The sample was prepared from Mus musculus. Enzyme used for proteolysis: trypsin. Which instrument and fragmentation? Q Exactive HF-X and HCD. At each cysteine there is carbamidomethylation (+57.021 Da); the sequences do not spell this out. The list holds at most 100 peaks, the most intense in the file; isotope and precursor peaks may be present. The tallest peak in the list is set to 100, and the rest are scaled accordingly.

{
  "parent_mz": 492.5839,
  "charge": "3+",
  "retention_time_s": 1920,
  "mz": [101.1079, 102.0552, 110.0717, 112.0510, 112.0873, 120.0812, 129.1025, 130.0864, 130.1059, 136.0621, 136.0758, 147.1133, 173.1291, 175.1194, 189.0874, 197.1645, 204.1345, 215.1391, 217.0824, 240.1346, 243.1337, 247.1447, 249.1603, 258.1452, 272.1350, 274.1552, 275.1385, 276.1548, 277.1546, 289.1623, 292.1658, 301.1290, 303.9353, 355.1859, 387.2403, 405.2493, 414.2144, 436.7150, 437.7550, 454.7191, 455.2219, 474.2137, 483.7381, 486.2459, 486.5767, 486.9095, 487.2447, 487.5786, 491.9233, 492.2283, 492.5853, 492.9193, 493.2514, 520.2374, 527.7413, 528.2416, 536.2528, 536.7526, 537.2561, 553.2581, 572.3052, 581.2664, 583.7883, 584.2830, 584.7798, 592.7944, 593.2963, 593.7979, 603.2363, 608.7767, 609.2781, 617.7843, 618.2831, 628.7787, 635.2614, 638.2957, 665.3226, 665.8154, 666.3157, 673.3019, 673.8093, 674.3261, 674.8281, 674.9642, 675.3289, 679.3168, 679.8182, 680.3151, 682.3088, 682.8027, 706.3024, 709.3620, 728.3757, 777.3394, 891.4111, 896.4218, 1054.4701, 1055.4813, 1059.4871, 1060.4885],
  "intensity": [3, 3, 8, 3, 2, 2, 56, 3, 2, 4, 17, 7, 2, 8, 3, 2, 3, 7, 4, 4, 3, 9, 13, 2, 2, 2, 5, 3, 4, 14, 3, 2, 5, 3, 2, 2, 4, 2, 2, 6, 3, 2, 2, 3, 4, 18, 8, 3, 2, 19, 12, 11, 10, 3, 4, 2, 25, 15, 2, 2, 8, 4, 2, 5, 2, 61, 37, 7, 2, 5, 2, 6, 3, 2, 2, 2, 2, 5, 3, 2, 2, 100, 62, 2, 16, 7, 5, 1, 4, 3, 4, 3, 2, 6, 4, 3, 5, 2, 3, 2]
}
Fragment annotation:
175.1194,y1
289.1623,y2
581.2664,y4
454.7191,y7 2+
536.2528,y8 2+
592.7944,y9 2+
674.3261,y10 2+
292.1658,b2
405.2493,b3
272.1350,y2-NH3
891.4111,y7-NH3
1054.4701,y8-NH3
527.7413,y8-NH3 2+
583.7883,y9-H2O 2+
584.2830,y9-NH3 2+
665.3226,y10-H2O 2+
665.8154,y10-NH3 2+
274.1552,b2-H2O
275.1385,b2-NH3
387.2403,b3-H2O
101.1079,a1
486.5767,precursor-H2O 3+
486.9095,precursor-NH3 3+
492.5853,precursor 3+
249.1603,internal YI-CO
277.1546,internal YI
102.0552,imm(E)
112.0873,imm(R-NH3)
136.0758,imm(Y)
455.2219,y7 2+ iso1
487.2447,precursor-NH3 3+ iso1
487.5786,precursor-NH3 3+ iso2
492.9193,precursor 3+ iso1
493.2514,precursor 3+ iso2
528.2416,y8-NH3 2+ iso1
536.7526,y8 2+ iso1
537.2561,y8 2+ iso2
584.7798,y9-NH3 2+ iso1
593.2963,y9 2+ iso1
593.7979,y9 2+ iso2
666.3157,y10-NH3 2+ iso1
674.8281,y10 2+ iso1
675.3289,y10 2+ iso2
1055.4813,y8-NH3 iso1
Best hit: KYIYGNRYENR, probability 99%
Chemical formula: C66H98N20O19
Monoisotopic mass: 1474.7317 Da
Mass error: -1.2 ppm
Matched intensity: 67%
Observed mass: 1474.730 Da
Probable co-eluting peptide: LEEAEKAADESER/3 at m/z 492.90, with b2 243.1337, y4 520.2374, y5 635.2614, y6 706.3024, y7 777.3394